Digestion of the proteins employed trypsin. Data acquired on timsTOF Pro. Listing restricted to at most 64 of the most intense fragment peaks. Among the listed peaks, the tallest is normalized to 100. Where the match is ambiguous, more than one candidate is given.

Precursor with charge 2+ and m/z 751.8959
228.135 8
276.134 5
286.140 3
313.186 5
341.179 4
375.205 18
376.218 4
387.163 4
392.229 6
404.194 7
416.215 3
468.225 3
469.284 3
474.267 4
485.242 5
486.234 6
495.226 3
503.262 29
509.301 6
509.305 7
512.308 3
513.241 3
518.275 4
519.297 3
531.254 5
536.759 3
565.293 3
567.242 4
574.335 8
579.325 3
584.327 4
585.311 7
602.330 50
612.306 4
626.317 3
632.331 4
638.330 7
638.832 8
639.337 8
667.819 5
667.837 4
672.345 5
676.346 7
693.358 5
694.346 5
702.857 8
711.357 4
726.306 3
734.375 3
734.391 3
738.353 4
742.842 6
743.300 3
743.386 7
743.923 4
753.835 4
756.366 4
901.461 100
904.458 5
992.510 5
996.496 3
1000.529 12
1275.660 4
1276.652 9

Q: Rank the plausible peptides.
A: {"VQFQVPQGTELEK": "very high"}

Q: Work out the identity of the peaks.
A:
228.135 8 b2
276.134 5 internal QF
286.140 3 n/a
313.186 5 n/a
341.179 4 n/a
375.205 18 b3
376.218 4 n/a
387.163 4 n/a
392.229 6 n/a
404.194 7 internal QFQ
416.215 3 n/a
468.225 3 n/a
469.284 3 n/a
474.267 4 n/a
485.242 5 n/a
486.234 6 b4-NH3
495.226 3 n/a
503.262 29 b4
509.301 6 n/a
509.305 7 n/a
512.308 3 n/a
513.241 3 n/a
518.275 4 y4
519.297 3 n/a
531.254 5 n/a
536.759 3 n/a
565.293 3 n/a
567.242 4 n/a
574.335 8 a5
579.325 3 n/a
584.327 4 b5-H2O
585.311 7 b5-NH3
602.330 50 b5
612.306 4 n/a
626.317 3 internal PQGTEL
632.331 4 n/a
638.330 7 y11²⁺
638.832 8 y11²⁺+i
639.337 8 y11²⁺+2i
667.819 5 n/a
667.837 4 n/a
672.345 5 n/a
676.346 7 y6
693.358 5 y12-H2O²⁺
694.346 5 n/a
702.857 8 n/a
711.357 4 n/a
726.306 3 n/a
734.375 3 n/a
734.391 3 n/a
738.353 4 n/a
742.842 6 n/a
743.300 3 n/a
743.386 7 precursor-NH3²⁺
743.923 4 n/a
753.835 4 n/a
756.366 4 n/a
901.461 100 y8
904.458 5 n/a
992.510 5 n/a
996.496 3 n/a
1000.529 12 y9
1275.660 4 y11
1276.652 9 n/a

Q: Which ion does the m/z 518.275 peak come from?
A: The peak at m/z 518.275 is assigned to y4, which represents the last 4 residues (ELEK), charge 1+.